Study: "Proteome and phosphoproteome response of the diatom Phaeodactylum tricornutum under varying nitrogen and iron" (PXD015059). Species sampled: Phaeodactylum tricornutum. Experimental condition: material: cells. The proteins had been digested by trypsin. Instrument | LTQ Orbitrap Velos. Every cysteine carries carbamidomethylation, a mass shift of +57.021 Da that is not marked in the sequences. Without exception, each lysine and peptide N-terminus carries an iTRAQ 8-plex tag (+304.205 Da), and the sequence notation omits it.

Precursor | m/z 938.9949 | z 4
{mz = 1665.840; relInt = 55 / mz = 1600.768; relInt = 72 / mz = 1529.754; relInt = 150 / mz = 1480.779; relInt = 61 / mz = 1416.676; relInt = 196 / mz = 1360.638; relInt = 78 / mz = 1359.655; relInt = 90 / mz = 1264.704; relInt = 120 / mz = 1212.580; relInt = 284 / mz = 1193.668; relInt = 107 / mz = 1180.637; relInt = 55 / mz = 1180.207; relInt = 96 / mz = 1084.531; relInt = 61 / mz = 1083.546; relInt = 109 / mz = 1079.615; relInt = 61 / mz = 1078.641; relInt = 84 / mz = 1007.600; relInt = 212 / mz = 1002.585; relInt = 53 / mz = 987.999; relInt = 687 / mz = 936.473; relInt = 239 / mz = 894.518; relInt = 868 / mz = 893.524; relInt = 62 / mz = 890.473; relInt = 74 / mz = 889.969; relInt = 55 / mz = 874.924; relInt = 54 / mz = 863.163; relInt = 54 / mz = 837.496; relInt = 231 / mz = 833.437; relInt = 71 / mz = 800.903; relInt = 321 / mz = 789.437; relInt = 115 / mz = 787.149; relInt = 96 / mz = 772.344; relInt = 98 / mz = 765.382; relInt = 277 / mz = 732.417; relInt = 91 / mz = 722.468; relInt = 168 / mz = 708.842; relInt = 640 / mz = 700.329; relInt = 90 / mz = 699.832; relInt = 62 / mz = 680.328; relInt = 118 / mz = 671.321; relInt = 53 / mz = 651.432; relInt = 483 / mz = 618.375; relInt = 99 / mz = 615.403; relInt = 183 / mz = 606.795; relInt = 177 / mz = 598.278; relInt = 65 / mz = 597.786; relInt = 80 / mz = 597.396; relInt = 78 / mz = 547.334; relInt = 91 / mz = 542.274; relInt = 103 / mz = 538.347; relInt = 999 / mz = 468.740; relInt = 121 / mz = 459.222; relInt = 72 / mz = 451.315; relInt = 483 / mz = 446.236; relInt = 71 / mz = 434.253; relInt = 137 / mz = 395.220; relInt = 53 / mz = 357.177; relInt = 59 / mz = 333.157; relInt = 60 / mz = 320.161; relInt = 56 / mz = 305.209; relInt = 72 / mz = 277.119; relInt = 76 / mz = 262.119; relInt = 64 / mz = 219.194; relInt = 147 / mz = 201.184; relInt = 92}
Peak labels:
451.315	y1 +K
538.347	y2 +S
651.432	y3 +L
722.468	y4 +A
837.496	y5 +D
894.518	y6 +G
1007.600	y7 +L
1078.641	y8 +A
1193.668	y9 +D
1264.704	y10 +A
1480.779	y12 +SE
1665.840	y14 +GQ
833.437	y14++
889.969	y15++ +L
434.253	b1 +E
547.334	b2 +I
618.375	b3 +A
732.417	b4 +N
789.437	b5 +G
936.473	b6 +M[+15.9949]
1083.546	b7 +F
1212.580	b8 +E
1359.655	b9 +F
1416.676	b10 +G
1529.754	b11 +L
1600.768	b12 +A
262.119	FN internal
277.119	FE internal
333.157	AFN internal
357.177	DALG internal
446.236	LAFN internal
305.209	whole tag
890.473	y15++ 13C
Call: EIANGM[+15.9949]FEFGLAFNLLGQSEADALGDALSK 99%
Precursor error: +7.4 ppm; Share of listed intensity explained: 59%; Cleavages seen: 25 of 29; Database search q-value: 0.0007; Organism: Phaeodactylum tricornutum; Precursor neutral mass: 3751.950 Da